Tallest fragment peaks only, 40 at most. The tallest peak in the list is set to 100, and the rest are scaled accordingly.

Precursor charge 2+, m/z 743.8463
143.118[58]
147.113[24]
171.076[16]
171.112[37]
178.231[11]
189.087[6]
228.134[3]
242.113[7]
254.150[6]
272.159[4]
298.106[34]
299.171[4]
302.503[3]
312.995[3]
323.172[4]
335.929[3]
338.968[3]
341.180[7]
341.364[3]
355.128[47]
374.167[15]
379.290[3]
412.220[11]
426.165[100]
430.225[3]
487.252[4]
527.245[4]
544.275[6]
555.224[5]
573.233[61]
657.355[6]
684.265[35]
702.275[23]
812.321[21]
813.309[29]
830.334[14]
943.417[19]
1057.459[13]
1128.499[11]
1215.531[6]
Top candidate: AVTSANIQEFAGC[+47.9847]K [good]
Theoretical neutral mass: 1485.6770 Da; Explained intensity: 93%; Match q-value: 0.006; From protein: Receptor tyrosine-protein kinase erbB-2 (ERBB2, P04626); Residues: 355-368; Taxon: Homo sapiens; Measured neutral mass: 1485.678 Da; Residues the ladder does not order: A1-V2
What each peak is:
| m/z | ion |
|---|---|
| 143.118 | a2 |
| 147.113 | y1 |
| 171.076 | TS-H2O internal |
| 171.112 | b2 |
| 189.087 | TS internal |
| 228.134 | NI internal |
| 254.150 | b3-H2O |
| 272.159 | b3 |
| 298.106 | y2 |
| 299.171 | ANI internal |
| 341.180 | b4-H2O |
| 355.128 | y3 |
| 374.167 | TSAN internal |
| 412.220 | b5-H2O |
| 426.165 | y4 |
| 430.225 | b5 |
| 527.245 | b6-NH3 |
| 544.275 | b6 |
| 573.233 | y5 |
| 657.355 | b7 |
| 684.265 | y6-H2O |
| 702.275 | y6 |
| 812.321 | y7-H2O |
| 813.309 | y7-NH3 |
| 830.334 | y7 |
| 943.417 | y8 |
| 1057.459 | y9 |
| 1128.499 | y10 |
| 1215.531 | y11 |

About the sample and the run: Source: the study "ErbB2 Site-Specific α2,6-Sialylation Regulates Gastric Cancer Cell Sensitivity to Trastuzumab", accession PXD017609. The sample was taken from Homo sapiens. Experimental condition: material: ErbB2 immunoprecipitate, gel band. Digestion: trypsin. Instrument: Orbitrap Fusion; fragmentation: HCD.